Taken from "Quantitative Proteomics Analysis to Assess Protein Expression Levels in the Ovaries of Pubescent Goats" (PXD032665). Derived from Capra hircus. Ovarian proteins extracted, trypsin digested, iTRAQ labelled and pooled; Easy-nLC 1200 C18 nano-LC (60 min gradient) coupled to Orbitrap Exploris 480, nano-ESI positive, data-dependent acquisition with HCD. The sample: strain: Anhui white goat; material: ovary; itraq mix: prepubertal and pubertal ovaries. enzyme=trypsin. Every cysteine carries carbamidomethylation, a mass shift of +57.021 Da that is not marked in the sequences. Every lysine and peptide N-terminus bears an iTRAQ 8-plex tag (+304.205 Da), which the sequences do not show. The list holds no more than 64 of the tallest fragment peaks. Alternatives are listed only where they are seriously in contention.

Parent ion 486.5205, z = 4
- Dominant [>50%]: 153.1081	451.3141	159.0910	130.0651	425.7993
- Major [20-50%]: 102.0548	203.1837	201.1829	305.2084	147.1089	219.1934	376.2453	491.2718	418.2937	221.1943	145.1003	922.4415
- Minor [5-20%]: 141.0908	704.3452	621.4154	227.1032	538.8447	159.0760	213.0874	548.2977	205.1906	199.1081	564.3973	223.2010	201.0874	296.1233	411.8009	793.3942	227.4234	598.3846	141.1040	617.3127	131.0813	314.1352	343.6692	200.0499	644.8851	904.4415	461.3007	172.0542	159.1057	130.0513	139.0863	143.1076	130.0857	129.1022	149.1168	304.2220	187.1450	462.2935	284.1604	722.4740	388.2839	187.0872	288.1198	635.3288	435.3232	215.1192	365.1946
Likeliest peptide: ADGSSAELWTGLK, probability 0.99
PTMs: only the fixed ones
Chemical formula: C72[13C]14H139N21[15N]2O27
Matched intensity: 36%
Cleavages seen: 10 of 12
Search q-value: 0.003
Organism: Capra hircus
Precursor neutral mass: 1942.053 Da
Order not fixed by the main ion series: S5-A6, L8-W9
Fragment annotation: y1 at 451.3141, Imm-W at 159.0910, Imm-E at 102.0548, tag ion at 305.2084, b1 at 376.2453, b2 at 491.2718, b7 at 922.4415, b5-H2O at 704.3452, y3 at 621.4154, b3 at 548.2977, y2 at 564.3973, b6 at 793.3942, b4-H2O at 617.3127, b7-H2O at 904.4415, y4 at 722.4740, b4 at 635.3288